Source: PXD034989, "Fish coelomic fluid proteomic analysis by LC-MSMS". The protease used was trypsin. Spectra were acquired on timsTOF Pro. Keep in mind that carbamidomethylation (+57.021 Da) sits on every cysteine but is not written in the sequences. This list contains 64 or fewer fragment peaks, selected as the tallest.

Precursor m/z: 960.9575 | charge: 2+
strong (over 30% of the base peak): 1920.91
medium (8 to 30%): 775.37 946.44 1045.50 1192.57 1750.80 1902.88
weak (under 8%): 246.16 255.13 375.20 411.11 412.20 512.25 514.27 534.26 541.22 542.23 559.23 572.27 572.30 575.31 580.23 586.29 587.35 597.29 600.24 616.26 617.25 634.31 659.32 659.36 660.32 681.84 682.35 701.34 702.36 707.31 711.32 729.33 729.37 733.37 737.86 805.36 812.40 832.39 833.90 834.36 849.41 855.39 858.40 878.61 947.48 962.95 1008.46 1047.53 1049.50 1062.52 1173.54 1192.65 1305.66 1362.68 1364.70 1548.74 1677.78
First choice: GISDGEGLFVSEAFHEAR
Conf.: 0.99
Close rivals: none close
PTMs: none; Theoretical neutral mass: 1919.9014 Da; Bond coverage: 12 of 17; Precursor neutral mass: 1919.900 Da
Peak annotations:
375.20  y3
512.25  y4
541.22  b6-H2O
559.23  b6
616.26  b7
659.32  y5
681.84  y12++
701.34  a8
711.32  b8-H2O
729.33  b8
737.86  y13-NH3++
832.39  y15++
858.40  b9-H2O
946.44  y8
1045.50  y9
1062.52  b11
1173.54  b12-H2O
1192.57  y10
1305.66  y11
1362.68  y12
1548.74  y14
1750.80  y16
1920.91  p